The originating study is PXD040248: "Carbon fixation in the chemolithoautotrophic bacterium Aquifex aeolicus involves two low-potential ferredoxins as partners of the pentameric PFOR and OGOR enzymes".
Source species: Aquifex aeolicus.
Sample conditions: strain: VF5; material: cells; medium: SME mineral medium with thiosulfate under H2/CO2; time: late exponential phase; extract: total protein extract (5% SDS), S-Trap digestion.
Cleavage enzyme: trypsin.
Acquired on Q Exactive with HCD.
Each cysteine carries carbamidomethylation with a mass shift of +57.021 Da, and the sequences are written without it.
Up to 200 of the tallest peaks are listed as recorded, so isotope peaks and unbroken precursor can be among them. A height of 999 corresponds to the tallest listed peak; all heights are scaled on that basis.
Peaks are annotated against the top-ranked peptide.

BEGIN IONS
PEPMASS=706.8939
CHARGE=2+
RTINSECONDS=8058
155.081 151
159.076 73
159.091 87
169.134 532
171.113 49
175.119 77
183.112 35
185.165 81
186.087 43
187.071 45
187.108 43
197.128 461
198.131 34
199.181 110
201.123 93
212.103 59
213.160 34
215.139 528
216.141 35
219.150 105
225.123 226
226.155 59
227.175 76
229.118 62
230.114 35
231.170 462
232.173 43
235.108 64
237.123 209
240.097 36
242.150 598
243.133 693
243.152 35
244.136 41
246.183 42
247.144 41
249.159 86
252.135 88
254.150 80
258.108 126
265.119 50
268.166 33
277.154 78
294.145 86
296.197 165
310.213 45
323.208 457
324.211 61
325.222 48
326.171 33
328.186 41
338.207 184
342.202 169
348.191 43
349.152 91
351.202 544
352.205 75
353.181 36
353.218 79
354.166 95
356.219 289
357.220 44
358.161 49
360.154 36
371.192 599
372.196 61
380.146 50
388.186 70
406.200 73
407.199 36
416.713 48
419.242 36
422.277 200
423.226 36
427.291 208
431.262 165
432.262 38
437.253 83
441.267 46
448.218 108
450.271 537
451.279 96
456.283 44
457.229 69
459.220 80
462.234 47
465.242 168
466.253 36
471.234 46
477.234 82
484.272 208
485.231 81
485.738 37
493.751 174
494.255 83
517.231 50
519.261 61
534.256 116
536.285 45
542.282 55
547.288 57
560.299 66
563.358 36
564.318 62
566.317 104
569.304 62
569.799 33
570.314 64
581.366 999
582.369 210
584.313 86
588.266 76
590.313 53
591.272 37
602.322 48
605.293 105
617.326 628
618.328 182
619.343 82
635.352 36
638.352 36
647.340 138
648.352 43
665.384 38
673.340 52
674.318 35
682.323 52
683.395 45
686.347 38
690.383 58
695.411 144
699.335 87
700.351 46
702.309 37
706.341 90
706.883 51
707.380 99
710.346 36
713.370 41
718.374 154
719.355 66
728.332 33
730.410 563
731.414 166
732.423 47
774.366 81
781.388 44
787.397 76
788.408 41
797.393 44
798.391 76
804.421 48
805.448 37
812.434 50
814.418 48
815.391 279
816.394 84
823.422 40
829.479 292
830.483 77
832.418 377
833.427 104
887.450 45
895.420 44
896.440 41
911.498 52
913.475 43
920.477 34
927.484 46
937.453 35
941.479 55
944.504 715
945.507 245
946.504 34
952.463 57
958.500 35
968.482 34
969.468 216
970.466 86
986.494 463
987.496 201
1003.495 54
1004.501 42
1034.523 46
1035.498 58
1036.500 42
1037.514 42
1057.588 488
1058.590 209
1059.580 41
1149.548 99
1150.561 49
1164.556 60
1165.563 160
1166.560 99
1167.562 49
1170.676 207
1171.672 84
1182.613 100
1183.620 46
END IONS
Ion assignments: y2 +VI 231.17; y4 +PV 427.29; y6 +PG 581.37; y7 +N 695.41; b2 +LQ 242.15; b3 +E 371.19; b4 +L 484.27; b5 +Y 647.34; b6 +A 718.37; b7 +N 832.42; b9 +PG 986.49; b11 +PV 1182.61; y2-H2O 213.16; b2-NH3 225.12; b3-H2O 353.18; b3-NH3 354.17; b7-NH3 815.39; b9-H2O 968.48; b9-NH3 969.47; a4 456.28; a5 619.34; a6 690.38; a7 804.42; a9 958.50; internal PGP 252.14; internal GPV 254.15; internal PVV 296.20; internal LYA 348.19; internal YAN 349.15; internal PGPV 351.20; internal GPVV 353.22; internal ELY-H2O 388.19; internal ELY 406.20; internal PGPVV 450.27; internal LYAN 462.23; internal ELYA 477.23; internal QELY 534.26; y2 isotope 232.17; b2 isotope 243.15; internal PGPV isotope 352.21; b3 isotope 372.20; y6 isotope 582.37; b7-NH3 isotope 816.39; b7 isotope 833.43; b9-NH3 isotope 970.47; b9 isotope 987.50; b11 isotope 1183.62
Likeliest peptide: LQELYANPGPVVI
Match confidence: very strong
Formula: C66H105N15O19 | Calculated mass: 1411.7711 Da | Precursor mass error: +1.5 ppm | Species: Aquifex aeolicus | Neutral mass: 1411.773 Da | Order not shown by the fragments: L1-Q2, P8-G9, P10-V11, V12-I13